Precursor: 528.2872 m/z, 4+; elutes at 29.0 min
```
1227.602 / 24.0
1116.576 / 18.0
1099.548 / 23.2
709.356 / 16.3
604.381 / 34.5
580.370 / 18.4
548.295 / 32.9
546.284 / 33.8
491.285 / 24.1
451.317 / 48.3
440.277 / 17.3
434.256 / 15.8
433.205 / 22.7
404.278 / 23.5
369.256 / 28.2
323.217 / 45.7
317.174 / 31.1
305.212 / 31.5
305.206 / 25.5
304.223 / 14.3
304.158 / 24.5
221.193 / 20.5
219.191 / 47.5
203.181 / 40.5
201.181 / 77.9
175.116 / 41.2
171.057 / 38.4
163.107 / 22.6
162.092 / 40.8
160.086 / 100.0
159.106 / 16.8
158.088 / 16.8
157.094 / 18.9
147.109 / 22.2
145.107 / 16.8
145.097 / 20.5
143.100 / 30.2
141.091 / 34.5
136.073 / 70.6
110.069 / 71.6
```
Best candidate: (itraq8)-K(itraq8)LYGDTDYLEER (confidence 99%)
Modified residues: an iTRAQ 8-plex tag on the N-terminus and an iTRAQ 8-plex tag on K1 | Chemical formula: C80[13C]14H148N22[15N]2O30 | Monoisotopic mass: 2109.1204 Da | Precursor error: -0.3 ppm | Bond coverage: 6 of 11 | From protein: CTP synthase 1 (Ctps1, P70698) | Organism: Mus musculus | Measured neutral mass: 2109.120 Da
Peak identities: 136.073 (immonium Y); 158.088 (y_1-NH3); 175.116 (y_1); 304.158 (y_2); 305.212 (whole tag); 369.256 (b_1²⁺); 433.205 (y_3); 546.284 (y_4); 709.356 (y_5)

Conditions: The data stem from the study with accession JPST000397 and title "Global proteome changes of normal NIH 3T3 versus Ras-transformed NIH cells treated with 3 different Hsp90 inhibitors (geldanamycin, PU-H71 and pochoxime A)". Sample origin: Mus musculus. Sample conditions: material: cultured fibroblast cells; time: 24 h treatment; medium: DMEM with 10% fetal bovine serum; mixed in run: normal NIH-3T3 and Ras-transformed NIH-3T3 cells treated with vehicle (DMSO), geldanamycin, PU-H71 or pochoxime A. Enzyme: trypsin. Spectrometer: TripleTOF 5600.